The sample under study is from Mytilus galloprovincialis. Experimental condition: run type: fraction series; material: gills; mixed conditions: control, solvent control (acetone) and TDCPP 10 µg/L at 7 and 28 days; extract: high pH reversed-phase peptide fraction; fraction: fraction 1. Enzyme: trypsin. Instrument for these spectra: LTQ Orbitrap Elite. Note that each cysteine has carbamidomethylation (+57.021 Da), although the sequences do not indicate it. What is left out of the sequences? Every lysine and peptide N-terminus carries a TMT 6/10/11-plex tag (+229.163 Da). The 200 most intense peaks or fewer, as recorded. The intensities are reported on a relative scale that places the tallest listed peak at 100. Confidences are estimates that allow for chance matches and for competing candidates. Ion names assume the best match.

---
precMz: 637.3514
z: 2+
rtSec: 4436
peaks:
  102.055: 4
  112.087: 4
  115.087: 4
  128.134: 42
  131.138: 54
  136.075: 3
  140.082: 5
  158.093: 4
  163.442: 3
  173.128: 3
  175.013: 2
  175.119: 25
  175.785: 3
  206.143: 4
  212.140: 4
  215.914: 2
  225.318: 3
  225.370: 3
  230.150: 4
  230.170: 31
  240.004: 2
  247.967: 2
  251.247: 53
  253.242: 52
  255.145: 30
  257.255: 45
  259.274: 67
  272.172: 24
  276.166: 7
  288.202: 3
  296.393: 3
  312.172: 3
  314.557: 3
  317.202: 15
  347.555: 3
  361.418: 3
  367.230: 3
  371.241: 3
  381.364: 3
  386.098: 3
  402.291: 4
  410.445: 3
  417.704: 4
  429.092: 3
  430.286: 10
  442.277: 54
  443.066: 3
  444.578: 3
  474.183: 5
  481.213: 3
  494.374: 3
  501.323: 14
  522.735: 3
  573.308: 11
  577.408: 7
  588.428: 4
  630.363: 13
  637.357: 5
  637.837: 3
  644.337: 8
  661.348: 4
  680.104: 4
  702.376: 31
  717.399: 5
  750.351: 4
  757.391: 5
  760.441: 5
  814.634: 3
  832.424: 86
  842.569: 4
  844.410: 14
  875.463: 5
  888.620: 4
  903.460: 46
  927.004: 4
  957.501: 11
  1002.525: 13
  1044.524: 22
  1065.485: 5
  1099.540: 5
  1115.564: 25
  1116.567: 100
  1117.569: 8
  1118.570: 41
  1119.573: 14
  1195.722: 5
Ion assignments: y1 +R = 175.119, y2 +P = 272.172, y3 +V = 371.241, y4 +A = 442.277, y6 +SD = 644.337, y8 +AE = 844.410, y9 +I = 957.501, b1 +S = 317.202, b2 +I = 430.286, b3 +A = 501.323, b4 +E = 630.363, b5 +S = 717.399, b6 +D = 832.424, b7 +A = 903.460, b8 +V = 1002.525, y1-NH3 = 158.093, y2-NH3 = 255.145, a2 = 402.291, a7 = 875.463, imm(E) = 102.055, imm(R-NH3) = 112.087, intact tag = 230.170, tag reporter = 128.134, tag reporter = 131.138
Proposed peptides:
1. SIAESDAVPR [0.99]
PTMs: only the fixed ones; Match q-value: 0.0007; Neutral mass: 1272.688 Da